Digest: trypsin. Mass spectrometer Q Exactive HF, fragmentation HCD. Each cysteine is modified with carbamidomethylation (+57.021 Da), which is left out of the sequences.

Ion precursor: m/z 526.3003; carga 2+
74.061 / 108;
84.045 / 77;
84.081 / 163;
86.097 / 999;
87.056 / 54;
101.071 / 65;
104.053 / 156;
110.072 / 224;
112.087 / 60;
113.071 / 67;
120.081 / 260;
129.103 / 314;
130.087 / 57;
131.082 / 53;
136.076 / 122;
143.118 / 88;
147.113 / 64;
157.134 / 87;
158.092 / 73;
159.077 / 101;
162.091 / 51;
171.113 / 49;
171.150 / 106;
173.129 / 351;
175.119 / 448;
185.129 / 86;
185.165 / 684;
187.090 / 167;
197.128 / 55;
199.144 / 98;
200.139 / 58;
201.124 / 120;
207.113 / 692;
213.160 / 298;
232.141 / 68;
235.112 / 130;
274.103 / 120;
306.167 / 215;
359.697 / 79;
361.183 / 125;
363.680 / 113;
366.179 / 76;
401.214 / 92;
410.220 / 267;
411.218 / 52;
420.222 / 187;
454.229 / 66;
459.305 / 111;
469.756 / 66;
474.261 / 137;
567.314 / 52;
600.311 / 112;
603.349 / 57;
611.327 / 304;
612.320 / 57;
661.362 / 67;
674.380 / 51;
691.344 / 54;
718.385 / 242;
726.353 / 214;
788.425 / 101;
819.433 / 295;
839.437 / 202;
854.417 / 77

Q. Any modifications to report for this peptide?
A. No.

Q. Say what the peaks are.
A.
  86.097 imm L/I
  110.072 imm H
  112.087 imm R-NH3
  157.134 internal LA-CO
  158.092 y1-NH3
  175.119 y1
  185.129 internal LA
  185.165 a2
  213.160 b2
  306.167 y5^2
  361.183 y3
  363.680 y6^2
  366.179 internal IDH
  411.218 y7-H2O^2
  420.222 y7^2
  469.756 y8^2
  611.327 y5
  726.353 y6
  839.437 y7

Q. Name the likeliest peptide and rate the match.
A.
- LVIDHLADR [0.99]

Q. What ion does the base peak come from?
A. m/z: 86.097 | Ion: imm L/I | Description: the immonium ion of leucine or isoleucine

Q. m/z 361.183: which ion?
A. m/z 361.183 = y3; the last 3 residues (ADR), charge 1+.

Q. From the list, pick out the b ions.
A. b2.

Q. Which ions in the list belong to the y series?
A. y1, y3, y5, y6, y7 and y8.